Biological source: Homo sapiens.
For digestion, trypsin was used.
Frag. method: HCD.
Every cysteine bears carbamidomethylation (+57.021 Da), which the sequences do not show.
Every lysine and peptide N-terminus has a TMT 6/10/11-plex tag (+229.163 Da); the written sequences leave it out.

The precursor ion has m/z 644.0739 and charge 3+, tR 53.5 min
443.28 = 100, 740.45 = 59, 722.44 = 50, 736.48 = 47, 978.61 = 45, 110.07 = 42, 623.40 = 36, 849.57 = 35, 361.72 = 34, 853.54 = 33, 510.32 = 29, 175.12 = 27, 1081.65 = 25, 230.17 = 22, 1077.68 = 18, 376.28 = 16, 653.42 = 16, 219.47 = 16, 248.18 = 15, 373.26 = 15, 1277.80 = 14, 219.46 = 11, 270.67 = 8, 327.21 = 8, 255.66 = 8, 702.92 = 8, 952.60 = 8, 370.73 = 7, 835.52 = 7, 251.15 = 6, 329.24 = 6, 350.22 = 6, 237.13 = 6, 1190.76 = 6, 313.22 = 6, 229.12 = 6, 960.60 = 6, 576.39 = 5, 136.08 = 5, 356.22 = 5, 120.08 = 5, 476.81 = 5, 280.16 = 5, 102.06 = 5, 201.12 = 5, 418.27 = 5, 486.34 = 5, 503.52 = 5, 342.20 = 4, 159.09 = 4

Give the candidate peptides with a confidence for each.
#1 VNPLSLVEIILHVVR	99%

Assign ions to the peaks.
102.06: imm. E
110.07: imm. H
175.12: y_1
201.12: int LS
229.12: int VE
230.17: intact tag
237.13: int HV
251.15: int LH
255.66: y_4++
329.24: b_1
342.20: int LVE
350.22: int LHV
356.22: int EII
373.26: y_3
443.28: b_2
510.32: y_4
623.40: y_5
653.42: b_4
722.44: b_5-H2O
736.48: y_6
740.45: b_5
835.52: b_6-H2O
849.57: y_7
853.54: b_6
952.60: b_7
960.60: y_8-H2O
978.61: y_8
1077.68: y_9
1081.65: b_8
1190.76: y_10
1277.80: y_11